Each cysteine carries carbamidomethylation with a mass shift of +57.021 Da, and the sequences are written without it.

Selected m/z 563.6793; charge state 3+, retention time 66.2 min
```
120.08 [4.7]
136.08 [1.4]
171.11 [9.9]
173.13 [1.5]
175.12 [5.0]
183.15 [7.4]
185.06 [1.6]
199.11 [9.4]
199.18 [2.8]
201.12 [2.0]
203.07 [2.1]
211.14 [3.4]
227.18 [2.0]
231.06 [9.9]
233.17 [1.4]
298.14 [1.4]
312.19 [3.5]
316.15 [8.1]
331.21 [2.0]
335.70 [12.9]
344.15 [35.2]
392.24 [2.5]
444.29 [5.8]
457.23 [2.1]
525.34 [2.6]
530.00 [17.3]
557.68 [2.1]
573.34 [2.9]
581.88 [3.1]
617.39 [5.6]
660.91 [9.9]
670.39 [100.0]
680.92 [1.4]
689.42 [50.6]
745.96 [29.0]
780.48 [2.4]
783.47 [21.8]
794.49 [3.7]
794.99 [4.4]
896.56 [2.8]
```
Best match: TPLGSALLRPNPILAR
Assignment confidence: near certain, 99%
Mods: none | Chemical formula: C76H133N23O20 | Theoretical neutral mass: 1688.0097 Da | Matched intensity: 40% | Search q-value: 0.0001 | Taxon: Mus musculus | Measured neutral mass: 1688.016 Da
Peak identities: a2+ = 171.11; y1+ = 175.12; b2+ = 199.11; b3+ = 312.19; y9++ = 525.34; y15+++ = 530.00; parent-H2O+++ = 557.68; y10++ = 581.88; y11++ = 617.39; y12++ = 660.91; y13-NH3++ = 680.92; y13++ = 689.42; y14++ = 745.96; y7+ = 780.48; y15++ = 794.49; y15++ isotope = 794.99
Probable second peptide in the scan: DDILPELGVR, charge 2, m/z 563.81; its peaks: b2+ = 231.06; y3+ = 331.21; b3+ = 344.15; y4+ = 444.29; b4+ = 457.23; y5+ = 573.34; y6+ = 670.39; y7+ = 783.47; y8+ = 896.56

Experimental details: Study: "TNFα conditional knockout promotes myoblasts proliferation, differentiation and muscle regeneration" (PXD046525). Derived from Mus musculus. The study asks how loss of TNFα in muscle affects myoblast differentiation and which proteins in the TNFα pathway change. Primary myoblasts from floxed control and TNFα conditional knockout mice were differentiated for 2 days, and their nuclear and cytoplasmic proteins were profiled separately. Conditions of this sample: material: primary myoblasts; genotype: floxed control (Tnf flox); time: 2 days differentiation; extract: cytoplasmic protein fraction. Proteins were subjected to digestion with trypsin. Instrument = Orbitrap Exploris 480; fragmentation = HCD.